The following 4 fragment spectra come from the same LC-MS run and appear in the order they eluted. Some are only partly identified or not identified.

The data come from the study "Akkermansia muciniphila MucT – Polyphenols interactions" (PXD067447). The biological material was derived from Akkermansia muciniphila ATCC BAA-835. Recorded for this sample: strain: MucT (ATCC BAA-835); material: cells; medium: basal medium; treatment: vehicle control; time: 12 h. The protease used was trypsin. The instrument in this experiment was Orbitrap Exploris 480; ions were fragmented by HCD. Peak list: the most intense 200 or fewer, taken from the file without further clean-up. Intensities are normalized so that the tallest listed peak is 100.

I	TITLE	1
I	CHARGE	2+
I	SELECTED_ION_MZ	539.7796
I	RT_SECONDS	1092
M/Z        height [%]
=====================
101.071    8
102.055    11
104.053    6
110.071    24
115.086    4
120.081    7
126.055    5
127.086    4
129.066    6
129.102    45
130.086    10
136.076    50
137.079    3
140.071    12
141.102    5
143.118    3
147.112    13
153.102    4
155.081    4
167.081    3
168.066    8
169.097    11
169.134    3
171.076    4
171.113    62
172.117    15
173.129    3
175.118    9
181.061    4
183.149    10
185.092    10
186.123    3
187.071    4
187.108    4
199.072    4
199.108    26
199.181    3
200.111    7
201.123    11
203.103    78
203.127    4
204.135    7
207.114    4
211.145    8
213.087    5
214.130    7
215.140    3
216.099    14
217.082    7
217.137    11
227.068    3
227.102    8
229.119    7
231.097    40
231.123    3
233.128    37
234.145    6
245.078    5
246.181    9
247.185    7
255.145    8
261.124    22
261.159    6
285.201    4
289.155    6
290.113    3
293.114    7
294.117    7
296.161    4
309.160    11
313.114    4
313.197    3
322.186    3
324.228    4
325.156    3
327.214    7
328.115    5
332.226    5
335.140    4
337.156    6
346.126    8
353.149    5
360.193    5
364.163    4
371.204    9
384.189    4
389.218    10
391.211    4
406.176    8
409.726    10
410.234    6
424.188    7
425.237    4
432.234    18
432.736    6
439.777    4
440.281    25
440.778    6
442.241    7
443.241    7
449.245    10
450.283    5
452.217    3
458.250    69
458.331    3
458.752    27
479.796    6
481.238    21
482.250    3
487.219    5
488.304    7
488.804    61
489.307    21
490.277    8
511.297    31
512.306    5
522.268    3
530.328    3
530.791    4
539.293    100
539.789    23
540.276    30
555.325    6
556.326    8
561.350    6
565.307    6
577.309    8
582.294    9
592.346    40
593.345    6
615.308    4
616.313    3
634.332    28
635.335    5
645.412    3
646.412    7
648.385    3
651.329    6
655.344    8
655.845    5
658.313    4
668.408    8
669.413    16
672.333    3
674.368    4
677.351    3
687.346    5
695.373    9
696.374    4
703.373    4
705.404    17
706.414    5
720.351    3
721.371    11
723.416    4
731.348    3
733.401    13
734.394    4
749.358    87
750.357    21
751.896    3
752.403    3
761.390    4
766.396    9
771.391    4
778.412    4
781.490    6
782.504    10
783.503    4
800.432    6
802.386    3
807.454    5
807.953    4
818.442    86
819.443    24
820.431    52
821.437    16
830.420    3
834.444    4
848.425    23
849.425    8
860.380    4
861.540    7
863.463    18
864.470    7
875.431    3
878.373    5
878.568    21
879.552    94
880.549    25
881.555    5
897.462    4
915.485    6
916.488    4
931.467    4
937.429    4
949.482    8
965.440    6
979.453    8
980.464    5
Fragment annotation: 255.145 y2 +HV, 481.238 y4 +PE, 582.294 y5 +T, 863.463 y8 +PAL, 432.234 y8^2, 216.099 b2 +TN, 384.189 b4 +PA, 695.373 b7 +LTP, 199.072 b2-NH3, 102.055 imm E, 110.071 imm H, 432.736 y8^2 13C, 696.374 b7 13C, 864.470 y8 13C
Candidates: {"TNPALTPEHV": 0.80, "anything else": 0.20}
Precursor neutral mass: 1077.545 Da

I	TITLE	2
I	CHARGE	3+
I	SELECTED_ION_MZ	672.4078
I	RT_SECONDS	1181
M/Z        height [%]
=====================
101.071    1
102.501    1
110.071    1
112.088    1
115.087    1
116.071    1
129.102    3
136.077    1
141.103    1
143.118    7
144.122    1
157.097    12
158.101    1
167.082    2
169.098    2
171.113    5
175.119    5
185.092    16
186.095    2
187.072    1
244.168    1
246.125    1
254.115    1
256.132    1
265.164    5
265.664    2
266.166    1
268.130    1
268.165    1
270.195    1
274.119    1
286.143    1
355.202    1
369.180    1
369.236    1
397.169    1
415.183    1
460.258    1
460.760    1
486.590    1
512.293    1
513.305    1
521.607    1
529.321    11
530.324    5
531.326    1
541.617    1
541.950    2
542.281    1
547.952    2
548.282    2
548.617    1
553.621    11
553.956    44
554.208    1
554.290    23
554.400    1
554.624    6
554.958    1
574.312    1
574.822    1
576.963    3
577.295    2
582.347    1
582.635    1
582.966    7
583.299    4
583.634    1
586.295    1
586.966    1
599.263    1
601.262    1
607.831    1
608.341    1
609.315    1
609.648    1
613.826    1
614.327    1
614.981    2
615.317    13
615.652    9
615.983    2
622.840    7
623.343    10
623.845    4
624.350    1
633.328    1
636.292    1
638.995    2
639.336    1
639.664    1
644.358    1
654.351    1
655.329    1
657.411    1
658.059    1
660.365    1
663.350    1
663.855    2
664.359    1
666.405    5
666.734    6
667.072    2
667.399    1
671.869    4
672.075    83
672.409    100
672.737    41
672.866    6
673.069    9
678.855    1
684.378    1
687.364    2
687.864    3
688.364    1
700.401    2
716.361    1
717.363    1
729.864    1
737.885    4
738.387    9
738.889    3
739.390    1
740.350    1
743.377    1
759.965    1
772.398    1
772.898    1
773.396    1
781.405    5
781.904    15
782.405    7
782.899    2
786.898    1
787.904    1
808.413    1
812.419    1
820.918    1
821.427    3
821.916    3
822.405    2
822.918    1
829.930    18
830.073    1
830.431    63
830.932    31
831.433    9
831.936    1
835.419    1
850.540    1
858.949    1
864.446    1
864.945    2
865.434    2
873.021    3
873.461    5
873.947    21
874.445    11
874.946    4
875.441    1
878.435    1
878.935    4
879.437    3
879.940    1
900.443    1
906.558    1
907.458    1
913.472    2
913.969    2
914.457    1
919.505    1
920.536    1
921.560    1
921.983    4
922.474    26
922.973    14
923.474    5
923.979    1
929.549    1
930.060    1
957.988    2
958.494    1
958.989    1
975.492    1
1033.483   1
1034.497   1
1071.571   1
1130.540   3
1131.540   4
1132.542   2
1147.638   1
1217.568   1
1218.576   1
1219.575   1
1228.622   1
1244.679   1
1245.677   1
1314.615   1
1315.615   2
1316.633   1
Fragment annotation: 175.119 y1 +R, 684.378 y6, 759.965 y13^2, 873.021 y15^2 +PE, 582.347 y15^3, 929.549 y16^2 +I, 270.195 b2 +RI, 369.236 b6^2, 850.540 b7 +I, 920.536 b16^2, 1147.638 y10-NH3, 574.312 y10-NH3^2, 529.321 b9-H2O^2, 657.411 b11-NH3^2, 666.405 parent-NH3^3, 672.075 parent^3, 101.071 imm Q, 112.088 imm R-NH3, 666.734 parent-NH3^3 13C, 667.072 parent-NH3^3 13C2, 672.409 parent^3 13C
Candidates: {"RIPEKLIPQVRPVANQR at M+1": 0.40, "anything else": 0.60}
Precursor neutral mass: 2014.202 Da (M+1 peak)

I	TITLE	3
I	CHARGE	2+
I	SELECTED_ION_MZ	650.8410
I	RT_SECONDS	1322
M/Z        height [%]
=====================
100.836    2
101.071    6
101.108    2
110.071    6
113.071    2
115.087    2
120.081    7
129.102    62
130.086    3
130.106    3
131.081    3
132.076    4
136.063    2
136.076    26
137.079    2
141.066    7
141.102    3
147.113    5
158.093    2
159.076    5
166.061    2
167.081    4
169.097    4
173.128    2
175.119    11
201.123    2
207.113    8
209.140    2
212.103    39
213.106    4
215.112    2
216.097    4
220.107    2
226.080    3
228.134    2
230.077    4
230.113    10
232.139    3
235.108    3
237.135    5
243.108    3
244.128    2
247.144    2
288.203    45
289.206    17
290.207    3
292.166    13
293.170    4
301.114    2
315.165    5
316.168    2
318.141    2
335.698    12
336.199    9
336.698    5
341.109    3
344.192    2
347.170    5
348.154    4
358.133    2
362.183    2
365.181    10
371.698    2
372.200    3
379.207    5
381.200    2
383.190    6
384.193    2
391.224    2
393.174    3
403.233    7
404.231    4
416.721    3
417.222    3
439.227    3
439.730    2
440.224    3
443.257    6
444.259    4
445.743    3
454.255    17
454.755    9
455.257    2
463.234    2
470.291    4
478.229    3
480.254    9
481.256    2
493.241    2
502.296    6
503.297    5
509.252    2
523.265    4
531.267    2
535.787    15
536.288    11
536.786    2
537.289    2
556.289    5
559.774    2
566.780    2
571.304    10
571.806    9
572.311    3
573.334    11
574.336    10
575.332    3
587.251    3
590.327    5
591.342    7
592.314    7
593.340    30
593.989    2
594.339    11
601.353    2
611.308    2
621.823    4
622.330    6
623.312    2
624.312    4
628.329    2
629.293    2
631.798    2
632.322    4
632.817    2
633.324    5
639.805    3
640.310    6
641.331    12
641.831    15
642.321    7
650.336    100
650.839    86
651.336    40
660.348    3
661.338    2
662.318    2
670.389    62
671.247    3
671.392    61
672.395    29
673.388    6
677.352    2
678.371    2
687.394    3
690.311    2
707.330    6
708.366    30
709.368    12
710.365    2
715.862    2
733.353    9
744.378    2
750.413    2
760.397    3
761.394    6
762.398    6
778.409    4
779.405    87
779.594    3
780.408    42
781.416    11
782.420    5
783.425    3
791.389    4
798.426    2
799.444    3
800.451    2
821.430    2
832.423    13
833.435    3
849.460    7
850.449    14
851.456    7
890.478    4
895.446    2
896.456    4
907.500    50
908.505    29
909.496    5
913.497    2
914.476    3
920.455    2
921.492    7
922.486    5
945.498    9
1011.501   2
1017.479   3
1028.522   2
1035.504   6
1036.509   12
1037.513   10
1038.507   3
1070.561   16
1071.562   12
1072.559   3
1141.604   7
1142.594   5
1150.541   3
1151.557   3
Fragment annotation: 175.119 y1 +R, 232.139 y2 +G, 379.207 y3 +F, 480.254 y4 +T, 593.340 y5 +L, 708.366 y6 +D, 779.405 y7 +A, 907.500 y8 +K, 454.255 y8^2, 1070.561 y9 +Y, 535.787 y9^2, 1141.604 y10 +A, 571.304 y10^2, 621.823 y11^2 +T, 159.076 b2 +GT, 230.113 b3 +A, 393.174 b4 +Y, 592.314 b6 +KA, 707.330 b7 +D, 158.093 y1-NH3, 215.112 y2-NH3, 362.183 y3-NH3, 463.234 y4-NH3, 575.332 y5-H2O, 761.394 y7-H2O, 381.200 y7-H2O^2, 890.478 y8-NH3, 445.743 y8-NH3^2, 141.066 b2-H2O, 212.103 b3-H2O, 690.311 b7-NH3, 131.081 a2, 365.181 a4, 641.331 parent-H2O^2, 641.831 parent-NH3^2, 650.336 parent^2, 207.113 AY-CO internal, 235.108 AY internal, 292.166 YK internal, 315.165 KAD internal, 478.229 YKAD internal, 101.108 imm K, 120.081 imm F, 136.076 imm Y, 137.079 imm Y 13C, 213.106 b3-H2O 13C, 293.170 YK internal 13C, 316.168 KAD internal 13C, 454.755 y8^2 13C, 455.257 y8^2 13C2, 481.256 y4 13C, 536.288 y9^2 13C, 536.786 y9^2 13C2, 537.289 y9^2 13C3, 571.806 y10^2 13C, 572.311 y10^2 13C2, 594.339 y5 13C, 622.330 y11^2 13C, 650.839 parent^2 13C, 651.336 parent^2 13C2, 709.368 y6 13C, 710.365 y6 13C2, 762.398 y7-H2O 13C, 780.408 y7 13C, 781.416 y7 13C2, 782.420 y7 13C3, 908.505 y8 13C, 1071.562 y9 13C, 1072.559 y9 13C2
Candidates: {"GTAYKADLTFGR at M+1": 0.99}
Formula: C58H90N16O18
Precursor neutral mass: 1299.667 Da (M+1 peak)
Stretches of unproven order: none

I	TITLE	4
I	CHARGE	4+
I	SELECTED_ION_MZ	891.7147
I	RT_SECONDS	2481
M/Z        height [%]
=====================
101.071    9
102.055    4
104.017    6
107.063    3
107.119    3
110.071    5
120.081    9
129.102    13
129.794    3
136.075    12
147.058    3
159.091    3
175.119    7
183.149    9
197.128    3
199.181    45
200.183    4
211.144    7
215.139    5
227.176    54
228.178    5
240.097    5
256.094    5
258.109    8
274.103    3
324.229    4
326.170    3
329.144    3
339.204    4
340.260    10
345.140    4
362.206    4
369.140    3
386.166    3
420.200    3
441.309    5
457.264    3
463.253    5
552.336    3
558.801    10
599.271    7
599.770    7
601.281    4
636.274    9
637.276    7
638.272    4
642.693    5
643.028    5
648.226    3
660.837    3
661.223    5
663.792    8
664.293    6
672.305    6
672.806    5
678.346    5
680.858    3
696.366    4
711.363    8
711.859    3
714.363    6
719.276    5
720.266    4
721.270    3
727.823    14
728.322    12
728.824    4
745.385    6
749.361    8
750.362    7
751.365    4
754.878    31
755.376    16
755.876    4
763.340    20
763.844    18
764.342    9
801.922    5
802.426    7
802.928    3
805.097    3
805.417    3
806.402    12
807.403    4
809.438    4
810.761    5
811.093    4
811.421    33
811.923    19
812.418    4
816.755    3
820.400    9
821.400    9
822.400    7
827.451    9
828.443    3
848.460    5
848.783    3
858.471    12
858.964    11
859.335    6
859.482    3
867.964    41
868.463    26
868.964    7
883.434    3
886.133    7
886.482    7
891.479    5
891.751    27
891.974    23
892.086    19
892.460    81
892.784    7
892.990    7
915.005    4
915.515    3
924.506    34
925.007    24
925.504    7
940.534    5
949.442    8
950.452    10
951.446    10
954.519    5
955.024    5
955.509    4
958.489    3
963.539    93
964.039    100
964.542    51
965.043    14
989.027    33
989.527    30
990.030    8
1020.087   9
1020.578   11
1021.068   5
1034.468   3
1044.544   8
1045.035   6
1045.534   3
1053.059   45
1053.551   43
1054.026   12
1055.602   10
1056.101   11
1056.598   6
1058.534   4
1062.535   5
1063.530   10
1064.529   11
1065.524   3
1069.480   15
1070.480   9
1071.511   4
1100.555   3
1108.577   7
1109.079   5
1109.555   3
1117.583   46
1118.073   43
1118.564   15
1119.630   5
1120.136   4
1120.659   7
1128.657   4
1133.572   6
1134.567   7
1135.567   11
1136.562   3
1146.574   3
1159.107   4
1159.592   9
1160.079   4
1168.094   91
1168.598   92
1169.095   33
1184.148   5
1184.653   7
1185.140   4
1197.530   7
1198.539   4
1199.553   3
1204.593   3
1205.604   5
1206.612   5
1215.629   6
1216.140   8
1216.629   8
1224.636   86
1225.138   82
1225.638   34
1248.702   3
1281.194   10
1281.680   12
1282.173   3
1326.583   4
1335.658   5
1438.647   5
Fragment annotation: 362.206 y4, 463.253 y5 +T, 678.346 y7 +SQ, 806.402 y9 +GA, 680.858 y14^2, 745.385 y15^2 +E, 801.922 y16^2 +L, 858.471 y17^2 +I, 915.005 y18^2 +I, 963.539 y19^2 +P, 642.693 y19^3, 1020.087 y20^2 +I, 1055.602 y21^2 +A, 1119.630 y22^2 +Q, 1184.148 y23^2 +E, 859.335 b7, 1069.480 b9 +PI, 1197.530 b10 +Q, 599.271 b10^2, 1326.583 b11 +E, 663.792 b11^2, 727.823 b12^2 +Q, 763.340 b13^2 +A, 129.102 y1-H2O, 954.519 y19-H2O^2, 147.058 a1, 324.229 IPI internal, 329.144 EQA internal, 339.204 PIQ internal, 340.260 IIL internal, 386.166 QEQ internal, 101.071 imm Q, 102.055 imm E, 110.071 imm H, 136.075 imm Y, 599.770 b10^2 13C, 643.028 y19^3 13C, 664.293 b11^2 13C, 728.322 b12^2 13C, 728.824 b12^2 13C2, 763.844 b13^2 13C, 764.342 b13^2 13C2, 802.426 y16^2 13C, 802.928 y16^2 13C2, 807.403 y9 13C, 955.024 y19-H2O^2 13C, 964.039 y19^2 13C, 964.542 y19^2 13C2, 965.043 y19^2 13C3, 1056.101 y21^2 13C, 1056.598 y21^2 13C2, 1070.480 b9 13C, 1120.136 y22^2 13C, 1184.653 y23^2 13C, 1198.539 b10 13C
Candidates: {"C(+71.04)GYEHPTPIQEQAIPIILEGRDLIGASQTGTGK": 0.25, "C(+71.04)GYEHPTPIQEQAIPLILEGRDLIGASQTGTGK": 0.10, "anything else": 0.65}
Leucine and isoleucine cannot be told apart here.
Precursor neutral mass: 3562.830 Da